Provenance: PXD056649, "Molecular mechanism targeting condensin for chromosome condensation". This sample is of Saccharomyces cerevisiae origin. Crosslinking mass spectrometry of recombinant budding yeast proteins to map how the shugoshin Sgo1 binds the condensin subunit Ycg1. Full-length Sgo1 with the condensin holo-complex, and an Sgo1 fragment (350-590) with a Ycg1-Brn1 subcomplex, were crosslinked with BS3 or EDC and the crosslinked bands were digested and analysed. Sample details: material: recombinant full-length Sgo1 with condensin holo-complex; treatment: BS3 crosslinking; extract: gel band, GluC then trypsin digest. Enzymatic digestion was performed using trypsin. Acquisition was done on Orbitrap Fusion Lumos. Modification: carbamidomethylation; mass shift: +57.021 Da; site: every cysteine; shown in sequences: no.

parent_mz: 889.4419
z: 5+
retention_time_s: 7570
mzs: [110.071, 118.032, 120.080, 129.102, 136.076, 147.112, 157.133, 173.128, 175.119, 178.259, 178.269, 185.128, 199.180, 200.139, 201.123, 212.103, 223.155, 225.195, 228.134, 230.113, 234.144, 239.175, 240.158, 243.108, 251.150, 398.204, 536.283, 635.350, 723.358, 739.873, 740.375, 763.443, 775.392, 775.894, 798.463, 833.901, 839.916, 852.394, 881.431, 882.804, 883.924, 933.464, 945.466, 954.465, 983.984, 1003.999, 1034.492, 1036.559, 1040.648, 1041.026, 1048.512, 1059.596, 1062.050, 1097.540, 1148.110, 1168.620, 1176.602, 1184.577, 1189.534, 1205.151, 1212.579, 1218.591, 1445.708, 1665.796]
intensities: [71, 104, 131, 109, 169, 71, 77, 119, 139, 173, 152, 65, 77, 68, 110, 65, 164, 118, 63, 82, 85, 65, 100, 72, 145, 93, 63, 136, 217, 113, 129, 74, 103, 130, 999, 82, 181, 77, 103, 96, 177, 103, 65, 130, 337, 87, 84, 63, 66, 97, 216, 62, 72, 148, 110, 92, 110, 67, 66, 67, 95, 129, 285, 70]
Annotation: -
Peptide: unknown